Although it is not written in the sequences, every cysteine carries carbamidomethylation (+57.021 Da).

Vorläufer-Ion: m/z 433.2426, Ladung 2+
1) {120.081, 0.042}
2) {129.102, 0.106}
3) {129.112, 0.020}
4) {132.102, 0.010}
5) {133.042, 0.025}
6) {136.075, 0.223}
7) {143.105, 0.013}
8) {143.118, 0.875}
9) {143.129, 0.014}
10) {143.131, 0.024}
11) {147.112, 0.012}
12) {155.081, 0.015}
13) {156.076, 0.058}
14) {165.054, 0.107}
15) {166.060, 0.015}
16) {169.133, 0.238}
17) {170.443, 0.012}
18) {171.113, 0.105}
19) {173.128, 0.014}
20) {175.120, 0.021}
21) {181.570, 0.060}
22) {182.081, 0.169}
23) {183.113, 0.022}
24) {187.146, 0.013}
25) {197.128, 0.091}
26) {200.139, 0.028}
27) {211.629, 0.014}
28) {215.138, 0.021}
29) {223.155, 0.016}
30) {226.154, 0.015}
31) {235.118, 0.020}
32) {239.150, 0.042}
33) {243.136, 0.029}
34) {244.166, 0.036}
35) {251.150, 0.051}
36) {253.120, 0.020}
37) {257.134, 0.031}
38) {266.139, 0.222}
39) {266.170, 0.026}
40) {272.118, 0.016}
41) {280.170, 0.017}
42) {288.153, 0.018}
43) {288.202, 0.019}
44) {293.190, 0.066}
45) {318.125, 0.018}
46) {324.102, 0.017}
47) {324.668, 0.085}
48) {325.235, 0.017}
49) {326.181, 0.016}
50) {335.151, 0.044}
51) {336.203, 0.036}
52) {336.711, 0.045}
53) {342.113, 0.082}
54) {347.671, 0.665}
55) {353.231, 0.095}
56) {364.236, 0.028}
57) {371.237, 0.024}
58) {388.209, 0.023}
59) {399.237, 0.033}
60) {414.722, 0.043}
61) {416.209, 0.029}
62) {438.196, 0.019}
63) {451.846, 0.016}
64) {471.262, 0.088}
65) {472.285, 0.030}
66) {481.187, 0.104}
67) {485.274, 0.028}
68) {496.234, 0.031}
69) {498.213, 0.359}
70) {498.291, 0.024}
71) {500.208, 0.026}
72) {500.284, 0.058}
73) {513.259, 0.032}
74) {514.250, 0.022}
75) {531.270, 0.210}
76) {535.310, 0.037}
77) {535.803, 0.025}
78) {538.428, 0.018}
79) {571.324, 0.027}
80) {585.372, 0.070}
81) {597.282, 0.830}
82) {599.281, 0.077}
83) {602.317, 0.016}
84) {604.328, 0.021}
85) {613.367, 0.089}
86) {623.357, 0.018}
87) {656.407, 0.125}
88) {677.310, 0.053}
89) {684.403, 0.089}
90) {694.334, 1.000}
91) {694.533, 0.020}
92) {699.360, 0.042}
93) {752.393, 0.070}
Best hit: IERTLAY
Est. probability: 0.85
Other candidates: other, probability 0.15
PTMs: none
Elemental formula: C39H64N10O12
Theoretical neutral mass: 864.4705 Da
Precursor error: +0.1 ppm
Bonds covered: 6 of 6
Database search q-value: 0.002
Protein: V-type proton ATPase subunit D (ATP6V1D, Q9Y5K8)
Location: 180-186
Species: Homo sapiens
Measured neutral mass: 864.471 Da
Stretches of unproven order: none
Assignments: 136.075 is Y immonium, 182.081 is y1, 215.138 is a2, 243.136 is b2, 253.120 is y2, 371.237 is a3, 399.237 is b3, 472.285 is a4, 500.284 is b4, 585.372 is a5, 613.367 is b5, 623.357 is y5, 656.407 is a6, 684.403 is b6, 752.393 is y6

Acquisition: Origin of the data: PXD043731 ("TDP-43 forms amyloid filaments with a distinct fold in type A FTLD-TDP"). The sample material stems from Homo sapiens. Enzymatic digestion was performed using chymotrypsin. Run on Orbitrap Eclipse, fragmented with HCD.